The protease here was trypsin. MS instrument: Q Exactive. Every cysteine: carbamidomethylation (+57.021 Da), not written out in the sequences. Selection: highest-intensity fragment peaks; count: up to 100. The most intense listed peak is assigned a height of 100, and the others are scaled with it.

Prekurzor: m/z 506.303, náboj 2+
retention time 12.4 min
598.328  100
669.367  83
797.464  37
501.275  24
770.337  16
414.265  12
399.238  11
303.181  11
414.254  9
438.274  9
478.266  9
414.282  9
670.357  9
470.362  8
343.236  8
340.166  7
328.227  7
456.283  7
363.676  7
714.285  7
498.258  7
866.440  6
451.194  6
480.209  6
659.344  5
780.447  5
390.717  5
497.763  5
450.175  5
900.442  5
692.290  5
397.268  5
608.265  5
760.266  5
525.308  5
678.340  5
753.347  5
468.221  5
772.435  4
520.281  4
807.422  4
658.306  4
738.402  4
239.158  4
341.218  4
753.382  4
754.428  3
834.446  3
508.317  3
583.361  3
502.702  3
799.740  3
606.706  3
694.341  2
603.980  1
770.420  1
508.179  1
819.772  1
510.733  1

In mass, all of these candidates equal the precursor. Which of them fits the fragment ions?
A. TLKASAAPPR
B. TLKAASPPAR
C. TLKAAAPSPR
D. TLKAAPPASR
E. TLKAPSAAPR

Choice E, TLKAPSAAPR.

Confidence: 0.99
Assignments: y6 at 598.33, y7 at 669.37, y8 at 797.46, y5 at 501.28, b4 at 414.27, y8++ at 399.24, y4 at 414.25, b3 at 343.24, y8-NH3 at 780.45, y8-NH3++ at 390.72